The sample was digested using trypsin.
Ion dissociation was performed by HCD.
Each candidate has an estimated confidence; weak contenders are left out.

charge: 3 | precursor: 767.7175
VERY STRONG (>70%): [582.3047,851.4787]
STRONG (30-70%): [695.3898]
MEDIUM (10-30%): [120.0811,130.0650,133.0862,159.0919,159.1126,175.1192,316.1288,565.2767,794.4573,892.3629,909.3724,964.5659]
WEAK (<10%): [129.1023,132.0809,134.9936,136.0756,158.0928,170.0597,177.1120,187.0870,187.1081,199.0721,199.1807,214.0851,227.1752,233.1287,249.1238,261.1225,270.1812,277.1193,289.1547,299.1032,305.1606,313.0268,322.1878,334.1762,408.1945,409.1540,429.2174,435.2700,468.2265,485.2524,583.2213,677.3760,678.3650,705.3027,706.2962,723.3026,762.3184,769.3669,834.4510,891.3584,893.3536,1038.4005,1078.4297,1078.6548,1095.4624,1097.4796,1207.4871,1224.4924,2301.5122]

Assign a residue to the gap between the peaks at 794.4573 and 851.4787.
The gap comes to 57.0214. The residue that fits is glycine (G), residue mass 57.0215.

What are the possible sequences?
SVFM(ox)NQGEWELLGVLPYFR
Match probability: 99%

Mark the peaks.
immonium F = 120.0811, immonium Y = 136.0756, y1-17 = 158.0928, immonium W = 159.0919, a2 = 159.1126, y1 = 175.1192, b2 = 187.1081, int(LL-28) = 199.1807, int(LL) = 227.1752, int(PY-28) = 233.1287, int(PY) = 261.1225, int(LGV) = 270.1812, y2-17 = 305.1606, int(EW) = 316.1288, y2 = 322.1878, b3 = 334.1762, int(PYF) = 408.1945, int(FM(ox)N) = 409.1540, int(WEL) = 429.2174, y3-17 = 468.2265, y3 = 485.2524, y4-17 = 565.2767, y4 = 582.3047, y5-17 = 678.3650, y5 = 695.3898, b6-18 = 705.3027, b7-18 = 762.3184, y6 = 794.4573, y7-17 = 834.4510, y7 = 851.4787, b8 = 909.3724, y8 = 964.5659, b9-17 = 1078.4297, b9 = 1095.4624, b10 = 1224.4924

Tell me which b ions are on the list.
b2, b3, b8, b9 and b10.

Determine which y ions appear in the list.
y1, y2, y3, y4, y5, y6, y7 and y8.

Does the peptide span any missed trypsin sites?
None.